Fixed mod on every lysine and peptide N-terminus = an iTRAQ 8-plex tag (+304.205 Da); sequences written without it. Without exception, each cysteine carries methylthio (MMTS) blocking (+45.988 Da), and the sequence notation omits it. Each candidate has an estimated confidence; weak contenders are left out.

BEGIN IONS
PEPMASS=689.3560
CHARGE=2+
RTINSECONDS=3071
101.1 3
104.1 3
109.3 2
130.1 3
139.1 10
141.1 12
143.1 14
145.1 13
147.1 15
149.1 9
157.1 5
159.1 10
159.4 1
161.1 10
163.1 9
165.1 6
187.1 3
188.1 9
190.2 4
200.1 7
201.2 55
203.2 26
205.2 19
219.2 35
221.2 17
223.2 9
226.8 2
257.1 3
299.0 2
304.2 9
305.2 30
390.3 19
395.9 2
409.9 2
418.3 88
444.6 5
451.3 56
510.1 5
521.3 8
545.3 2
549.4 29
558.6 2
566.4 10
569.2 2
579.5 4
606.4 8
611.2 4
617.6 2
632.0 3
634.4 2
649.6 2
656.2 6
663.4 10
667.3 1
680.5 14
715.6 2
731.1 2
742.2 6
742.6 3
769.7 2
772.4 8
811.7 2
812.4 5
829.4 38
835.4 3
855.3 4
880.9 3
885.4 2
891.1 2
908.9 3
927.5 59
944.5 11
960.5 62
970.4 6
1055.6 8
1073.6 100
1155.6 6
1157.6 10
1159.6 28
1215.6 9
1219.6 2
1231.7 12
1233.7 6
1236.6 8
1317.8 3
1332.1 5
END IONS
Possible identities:
1. IMGGCDK 98%
Elemental formula: C43[13C]14H100N14[15N]2O16S3
Share of listed intensity explained: 39%
Bonds covered: 6 of 6
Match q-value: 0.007
Neutral mass: 1376.697 Da
Order taken from the database: none
Matched peaks: 451.3 (y1), 566.4 (y2), 772.4 (y4), 829.4 (y5), 960.5 (y6), 418.3 (b1), 549.4 (b2), 606.4 (b3), 663.4 (b4), 927.5 (b6), 390.3 (a1), 521.3 (a2), 680.5 (parent-H2O++), 104.1 (imm. M)

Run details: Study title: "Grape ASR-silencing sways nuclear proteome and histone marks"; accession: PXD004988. This one is from Vitis vinifera. The sample: strain: 41B embryogenic cell line; material: nuclei of embryogenic suspension cells; medium: half-strength MS medium with glycerol, maltose and naphthoxyacetic acid; extract: NaCl fraction (nucleosolic proteins); itraq mix: wild type (4 channels) and VvMSA-RNAi (4 channels). Enzyme: trypsin. What were the spectra measured on? LTQ Orbitrap Velos. Fragment m/z values are accurate only to about 0.5.